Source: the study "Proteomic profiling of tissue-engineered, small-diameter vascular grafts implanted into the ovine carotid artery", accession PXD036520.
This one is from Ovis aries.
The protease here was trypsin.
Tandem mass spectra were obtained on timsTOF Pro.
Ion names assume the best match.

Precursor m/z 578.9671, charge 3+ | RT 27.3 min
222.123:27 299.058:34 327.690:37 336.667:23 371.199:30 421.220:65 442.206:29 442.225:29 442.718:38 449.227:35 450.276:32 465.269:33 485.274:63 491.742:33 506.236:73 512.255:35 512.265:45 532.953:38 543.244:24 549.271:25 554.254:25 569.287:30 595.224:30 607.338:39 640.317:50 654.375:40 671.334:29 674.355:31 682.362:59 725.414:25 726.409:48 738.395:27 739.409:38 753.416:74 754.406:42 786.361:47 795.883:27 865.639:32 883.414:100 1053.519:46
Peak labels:
* 671.334 = y6
* 786.361 = y7 +D
* 883.414 = y8 +P
* 442.206 = y8++
* 491.742 = y9++ +V
* 1053.519 = y10 +A
* 512.265 = b5
* 569.287 = b6 +G
* 753.416 = b8 +IA
* 725.414 = a8
* 506.236 = int. PDVHG
Putative IDs:
  GFGHIGIAVPDVHGAC[Carbamidomethyl]K	highly likely, 90%
Modified residues: carbamidomethylation on C16 | Molecular formula: C77H119N23O21S | Mass error: +7.1 ppm | Matched intensity: 33% | Backbone bonds with an ion: 7 of 16 | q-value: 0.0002 | Order not fixed by the main ion series: G1-I5, V12-K17